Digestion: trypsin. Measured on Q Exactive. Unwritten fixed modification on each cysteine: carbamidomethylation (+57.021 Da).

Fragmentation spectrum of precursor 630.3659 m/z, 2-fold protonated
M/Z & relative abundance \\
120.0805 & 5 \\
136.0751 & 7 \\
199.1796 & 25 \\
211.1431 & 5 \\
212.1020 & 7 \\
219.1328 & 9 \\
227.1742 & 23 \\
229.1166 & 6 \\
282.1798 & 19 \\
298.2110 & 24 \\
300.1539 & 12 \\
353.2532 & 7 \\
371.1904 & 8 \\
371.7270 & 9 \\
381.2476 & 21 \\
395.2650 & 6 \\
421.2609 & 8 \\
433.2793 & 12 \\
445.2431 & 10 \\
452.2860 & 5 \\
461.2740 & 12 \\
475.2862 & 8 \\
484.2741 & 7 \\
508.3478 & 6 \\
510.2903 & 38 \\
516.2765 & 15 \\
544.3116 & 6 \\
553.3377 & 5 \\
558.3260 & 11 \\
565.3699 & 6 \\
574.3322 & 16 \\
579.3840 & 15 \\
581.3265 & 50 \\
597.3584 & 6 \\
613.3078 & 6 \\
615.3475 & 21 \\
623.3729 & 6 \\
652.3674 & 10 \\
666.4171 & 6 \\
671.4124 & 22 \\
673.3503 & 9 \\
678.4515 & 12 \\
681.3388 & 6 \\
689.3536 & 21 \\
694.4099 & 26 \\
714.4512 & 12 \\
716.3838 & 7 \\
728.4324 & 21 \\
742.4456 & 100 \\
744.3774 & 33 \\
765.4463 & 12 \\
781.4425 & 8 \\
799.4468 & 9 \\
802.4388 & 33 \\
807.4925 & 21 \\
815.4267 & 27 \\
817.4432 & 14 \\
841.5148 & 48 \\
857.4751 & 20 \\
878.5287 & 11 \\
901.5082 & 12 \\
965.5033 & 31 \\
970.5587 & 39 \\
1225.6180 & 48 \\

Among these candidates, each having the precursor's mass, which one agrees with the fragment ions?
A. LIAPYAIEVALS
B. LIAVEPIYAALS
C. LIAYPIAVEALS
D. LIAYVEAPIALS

C = LIAYPIAVEALS.

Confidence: 99%
Annotation: 136.08 (Imm-Y) | 199.18 (a2) | 219.13 (y2) | 227.17 (b2) | 282.18 (internal-PIA) | 298.21 (b3) | 300.15 (internal-AVE) | 371.19 (internal-AVEA) | 381.25 (internal-PIAV) | 433.28 (a4) | 445.24 (internal-IAYP) | 461.27 (b4) | 510.29 (internal-PIAVE) | 558.33 (b5) | 581.33 (internal-PIAVEA) | 671.41 (b6) | 714.45 (a7) | 742.45 (b7) | 781.44 (y8-H2O) | 799.45 (y8) | 841.51 (b8) | 970.56 (b9)